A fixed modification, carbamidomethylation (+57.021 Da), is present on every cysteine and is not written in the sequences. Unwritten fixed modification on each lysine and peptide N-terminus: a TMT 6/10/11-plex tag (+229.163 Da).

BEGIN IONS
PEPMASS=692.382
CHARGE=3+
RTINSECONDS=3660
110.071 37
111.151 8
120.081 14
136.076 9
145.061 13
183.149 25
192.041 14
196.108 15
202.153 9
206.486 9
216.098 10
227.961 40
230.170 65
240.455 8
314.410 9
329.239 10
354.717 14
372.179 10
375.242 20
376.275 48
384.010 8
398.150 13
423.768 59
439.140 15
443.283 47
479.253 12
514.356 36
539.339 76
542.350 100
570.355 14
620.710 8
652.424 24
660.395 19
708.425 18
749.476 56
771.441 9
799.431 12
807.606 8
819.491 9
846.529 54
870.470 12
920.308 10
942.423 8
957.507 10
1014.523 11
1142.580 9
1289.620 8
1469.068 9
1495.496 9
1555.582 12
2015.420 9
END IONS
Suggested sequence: VNVPCASGAGSPPIYK [confident, 99%]
Molecular formula: C87[13C]8H153N21[15N]2O26S
Backbone bonds with an ion: 13 of 15
Measured neutral mass: 2074.124 Da
Residues the ladder does not order: P4-C5, A9-G10
Annotation:
y1 376.275
y2 539.339
y3 652.424
y4 749.476
y4++ 375.242
y5 846.529
y5++ 423.768
b1 329.239
b2 443.283
b3 542.350
b5 799.431
b6 870.470
b7 957.507
b8 1014.523
b10 1142.580
a3 514.356
a5 771.441
internal SG 145.061
internal ASG 216.098
Y immonium 136.076
cleaved tag 230.170

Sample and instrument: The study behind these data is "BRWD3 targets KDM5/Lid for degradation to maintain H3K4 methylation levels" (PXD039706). Source species: Drosophila melanogaster. Sample details: material: embryos; time: 18-24 h after egg laying; extract: anti-HA immunoprecipitation; mixed conditions: BRWD3-HA IP and Oregon-R control IP, 3 replicates each. Protein cleavage by trypsin. The instrument in this experiment was Orbitrap Fusion; ions were fragmented by HCD.